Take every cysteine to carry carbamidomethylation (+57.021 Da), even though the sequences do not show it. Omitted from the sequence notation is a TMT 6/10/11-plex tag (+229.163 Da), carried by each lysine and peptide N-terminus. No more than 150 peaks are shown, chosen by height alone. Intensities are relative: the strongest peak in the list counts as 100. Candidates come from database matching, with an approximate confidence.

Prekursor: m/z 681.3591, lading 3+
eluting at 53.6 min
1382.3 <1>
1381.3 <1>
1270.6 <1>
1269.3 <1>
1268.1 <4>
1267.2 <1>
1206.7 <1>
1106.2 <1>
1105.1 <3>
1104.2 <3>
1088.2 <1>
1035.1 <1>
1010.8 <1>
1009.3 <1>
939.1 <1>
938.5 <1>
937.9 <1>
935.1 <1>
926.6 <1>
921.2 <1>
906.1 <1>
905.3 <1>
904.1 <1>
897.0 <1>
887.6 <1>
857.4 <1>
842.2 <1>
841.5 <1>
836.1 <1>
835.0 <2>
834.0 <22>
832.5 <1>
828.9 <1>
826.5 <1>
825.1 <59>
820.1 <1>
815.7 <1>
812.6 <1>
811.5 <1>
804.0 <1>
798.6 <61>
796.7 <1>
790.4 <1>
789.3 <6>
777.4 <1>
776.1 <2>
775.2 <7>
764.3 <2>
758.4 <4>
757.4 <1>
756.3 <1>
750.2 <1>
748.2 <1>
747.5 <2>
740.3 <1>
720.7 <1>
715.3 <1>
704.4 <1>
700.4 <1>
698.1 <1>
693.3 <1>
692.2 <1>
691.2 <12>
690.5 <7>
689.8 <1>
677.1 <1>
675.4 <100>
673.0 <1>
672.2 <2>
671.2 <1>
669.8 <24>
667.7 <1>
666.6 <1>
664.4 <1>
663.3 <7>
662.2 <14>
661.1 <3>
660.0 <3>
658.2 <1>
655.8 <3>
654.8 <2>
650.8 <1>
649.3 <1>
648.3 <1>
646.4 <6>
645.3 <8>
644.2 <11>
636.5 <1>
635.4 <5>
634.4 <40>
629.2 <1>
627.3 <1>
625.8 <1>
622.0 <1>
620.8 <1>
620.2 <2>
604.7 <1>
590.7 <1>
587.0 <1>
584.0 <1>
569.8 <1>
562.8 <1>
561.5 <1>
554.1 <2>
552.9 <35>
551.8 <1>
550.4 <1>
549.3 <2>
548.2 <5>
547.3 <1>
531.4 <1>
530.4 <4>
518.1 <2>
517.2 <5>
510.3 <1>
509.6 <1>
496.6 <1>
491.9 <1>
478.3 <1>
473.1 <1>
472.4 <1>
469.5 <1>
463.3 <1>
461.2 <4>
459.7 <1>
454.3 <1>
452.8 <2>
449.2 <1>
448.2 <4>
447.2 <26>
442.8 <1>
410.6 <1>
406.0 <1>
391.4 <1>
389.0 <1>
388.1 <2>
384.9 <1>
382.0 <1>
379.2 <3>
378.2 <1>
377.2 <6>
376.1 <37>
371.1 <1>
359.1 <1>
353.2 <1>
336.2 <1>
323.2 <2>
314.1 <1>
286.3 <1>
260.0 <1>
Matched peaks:
675.4 → parent-H2O+++
798.6 → b12++
825.1 → b13-H2O++
634.4 → y9++ or b9++
376.1 → y1+
552.9 → b8++
447.2 → y2+
834.0 → b13++
662.2 → y4+
691.2 → b10++
644.2 → y4-H2O+
663.3 → y4+ isotope
789.3 → b12-H2O++
377.2 → y1+ isotope
517.2 → b7++
548.2 → y3+
448.2 → y2+ isotope
1104.2 → b8+
549.3 → y3+ isotope
Candidates:
1. TACNVEEAYINTAK, 99%
Molecular formula: C82[13C]8H146N20[15N]2O29S
Bond coverage: 6 of 13
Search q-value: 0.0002
Species: Mus musculus
Precursor neutral mass: 2041.055 Da
Residues whose order the peaks leave open: T1-E7, Y9-I10

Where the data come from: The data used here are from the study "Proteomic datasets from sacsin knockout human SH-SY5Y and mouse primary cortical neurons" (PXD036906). The sample is from Mus musculus. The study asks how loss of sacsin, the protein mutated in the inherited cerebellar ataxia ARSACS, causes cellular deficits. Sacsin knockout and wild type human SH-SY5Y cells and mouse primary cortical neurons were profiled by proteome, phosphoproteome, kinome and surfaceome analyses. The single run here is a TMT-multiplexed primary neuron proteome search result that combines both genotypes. Digestion was done with trypsin. Fragmentation by CID. Fragments were measured at unit resolution, so match them within 0.5 m/z.